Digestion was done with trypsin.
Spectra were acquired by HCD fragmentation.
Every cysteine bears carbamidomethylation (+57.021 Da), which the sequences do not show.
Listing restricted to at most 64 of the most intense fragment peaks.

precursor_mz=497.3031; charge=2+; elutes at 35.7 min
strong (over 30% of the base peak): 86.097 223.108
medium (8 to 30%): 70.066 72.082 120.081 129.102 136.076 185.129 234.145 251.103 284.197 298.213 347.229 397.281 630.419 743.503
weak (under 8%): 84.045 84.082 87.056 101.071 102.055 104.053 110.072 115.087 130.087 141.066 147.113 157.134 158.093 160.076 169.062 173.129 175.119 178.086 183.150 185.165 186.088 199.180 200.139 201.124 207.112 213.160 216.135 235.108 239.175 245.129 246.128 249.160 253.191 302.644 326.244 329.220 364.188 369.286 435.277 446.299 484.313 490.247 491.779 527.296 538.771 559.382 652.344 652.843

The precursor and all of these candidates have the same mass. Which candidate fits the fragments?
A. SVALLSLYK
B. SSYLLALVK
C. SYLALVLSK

Chosen: C (SYLALVLSK). Count of matched b and y ions: 2 for A, 1 for B and 9 for C.

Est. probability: 99%
Fragment assignments:
- 147.113: y1 +K
- 234.145: y2 +S
- 347.229: y3 +L
- 446.299: y4 +V
- 559.382: y5 +L
- 630.419: y6 +A
- 743.503: y7 +L
- 251.103: b2 +SY
- 364.188: b3 +L
- 129.102: y1-H2O
- 130.087: y1-NH3
- 216.135: y2-H2O
- 329.220: y3-H2O
- 223.108: a2
- 157.134: int. LA-CO
- 173.129: int. LS-CO
- 185.129: int. LA
- 185.165: int. LV-CO
- 201.124: int. LS
- 213.160: int. LV
- 284.197: int. ALV
- 298.213: int. LAL
- 326.244: int. LVL
- 397.281: int. LALV
- 72.082: imm V
- 84.082: imm K-NH3
- 86.097: imm L/I
- 136.076: imm Y